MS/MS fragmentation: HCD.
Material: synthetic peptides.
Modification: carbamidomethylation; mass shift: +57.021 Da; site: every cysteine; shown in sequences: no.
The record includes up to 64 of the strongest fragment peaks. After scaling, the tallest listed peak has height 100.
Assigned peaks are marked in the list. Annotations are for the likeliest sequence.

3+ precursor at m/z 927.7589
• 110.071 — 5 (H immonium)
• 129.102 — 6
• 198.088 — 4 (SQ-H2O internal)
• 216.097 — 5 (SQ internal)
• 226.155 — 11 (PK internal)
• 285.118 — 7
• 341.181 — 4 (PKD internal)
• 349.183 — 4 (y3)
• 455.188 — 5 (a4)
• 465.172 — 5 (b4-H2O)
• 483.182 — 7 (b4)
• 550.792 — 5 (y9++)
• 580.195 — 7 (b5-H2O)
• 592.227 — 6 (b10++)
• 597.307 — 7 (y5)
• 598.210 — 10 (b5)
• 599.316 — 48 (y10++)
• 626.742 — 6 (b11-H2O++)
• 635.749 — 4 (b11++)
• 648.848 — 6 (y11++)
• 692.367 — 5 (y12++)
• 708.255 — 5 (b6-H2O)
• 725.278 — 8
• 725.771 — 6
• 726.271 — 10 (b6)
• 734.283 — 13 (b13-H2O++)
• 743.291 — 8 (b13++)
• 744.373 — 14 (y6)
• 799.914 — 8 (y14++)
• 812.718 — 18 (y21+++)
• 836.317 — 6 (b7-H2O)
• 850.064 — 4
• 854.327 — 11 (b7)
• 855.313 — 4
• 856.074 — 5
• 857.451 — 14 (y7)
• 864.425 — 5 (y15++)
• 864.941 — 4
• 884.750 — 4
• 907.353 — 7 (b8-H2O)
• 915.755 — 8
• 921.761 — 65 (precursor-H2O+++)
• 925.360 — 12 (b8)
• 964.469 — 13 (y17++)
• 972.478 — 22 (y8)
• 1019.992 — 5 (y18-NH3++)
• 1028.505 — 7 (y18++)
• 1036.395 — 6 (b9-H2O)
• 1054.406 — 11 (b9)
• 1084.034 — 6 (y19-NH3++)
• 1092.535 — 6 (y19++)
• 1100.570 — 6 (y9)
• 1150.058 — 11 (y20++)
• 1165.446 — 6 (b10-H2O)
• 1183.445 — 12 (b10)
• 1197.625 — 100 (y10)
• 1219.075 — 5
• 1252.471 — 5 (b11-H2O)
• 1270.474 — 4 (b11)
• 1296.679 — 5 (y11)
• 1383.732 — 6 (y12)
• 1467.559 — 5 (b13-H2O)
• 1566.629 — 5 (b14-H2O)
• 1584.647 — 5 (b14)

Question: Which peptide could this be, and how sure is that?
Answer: {"ESEHDQQAEESQSVPKDIFTFSSR": "99%"}